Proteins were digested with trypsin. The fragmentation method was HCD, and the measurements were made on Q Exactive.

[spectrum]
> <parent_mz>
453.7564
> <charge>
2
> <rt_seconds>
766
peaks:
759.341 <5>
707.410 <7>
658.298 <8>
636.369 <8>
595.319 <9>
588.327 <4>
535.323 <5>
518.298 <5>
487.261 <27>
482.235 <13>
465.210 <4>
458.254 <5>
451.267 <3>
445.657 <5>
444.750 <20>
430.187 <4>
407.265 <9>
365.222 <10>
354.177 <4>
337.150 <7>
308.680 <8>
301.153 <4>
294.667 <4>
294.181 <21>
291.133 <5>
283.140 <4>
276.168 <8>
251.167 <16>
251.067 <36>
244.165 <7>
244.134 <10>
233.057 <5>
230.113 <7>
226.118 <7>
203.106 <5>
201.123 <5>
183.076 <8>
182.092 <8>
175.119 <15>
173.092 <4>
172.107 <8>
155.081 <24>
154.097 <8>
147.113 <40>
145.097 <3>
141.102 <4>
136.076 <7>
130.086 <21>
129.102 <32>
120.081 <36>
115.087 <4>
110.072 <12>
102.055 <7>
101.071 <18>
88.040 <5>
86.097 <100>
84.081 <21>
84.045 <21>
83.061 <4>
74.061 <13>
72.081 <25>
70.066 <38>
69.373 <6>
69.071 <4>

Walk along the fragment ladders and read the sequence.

Precursor neutral mass is 905.498 Da (m/z 453.7564, charge state 2+).

We read the y series from the C-terminus, starting from water plus a proton (19.018):
y1 147.113: +128.095 = K
y2 294.181: +147.068 = F
y3 407.265: +113.084 = L/I
y4 535.323: +128.058 = Q
y5 636.369: +101.046 = T
y6 707.410: +71.041 = A
MH+ exceeds the last y ion by 199.10, corresponding to tentatively A + Q, order unknown

So far the sequence reads [gap 199.10]ATQLFK, with masses in place of the unread parts. Read L as L or I.

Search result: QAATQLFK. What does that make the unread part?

199.10 = QA (calculated 199.096)
The whole peptide comes to 905.497 Da, against 905.498 measured.

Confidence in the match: firm
Assigned peaks: 147.113 is y_1+, 294.181 is y_2+, 407.265 is y_3+, 535.323 is y_4+, 636.369 is y_5+, 707.410 is y_6+, 129.102 is y_1-H2O+, 130.086 is y_1-NH3+, 276.168 is y_2-H2O+, 518.298 is y_4-NH3+, 182.092 is b_2-H2O+, 183.076 is b_2-NH3+, 354.177 is b_4-H2O+, 482.235 is b_5-H2O+, 595.319 is b_6-H2O+, 101.071 is a_1+, 172.107 is a_2+, 444.750 is precursor-H2O++, 145.097 is internal-AT-CO, 155.081 is internal-AT-H2O, 173.092 is internal-AT, 230.113 is internal-TQ, 283.140 is internal-ATQ-H2O, 301.153 is internal-ATQ, 74.061 is imm. T, 84.045 is imm. Q-NH3, 84.081 is imm. K-NH3, 86.097 is imm. L/I, 120.081 is imm. F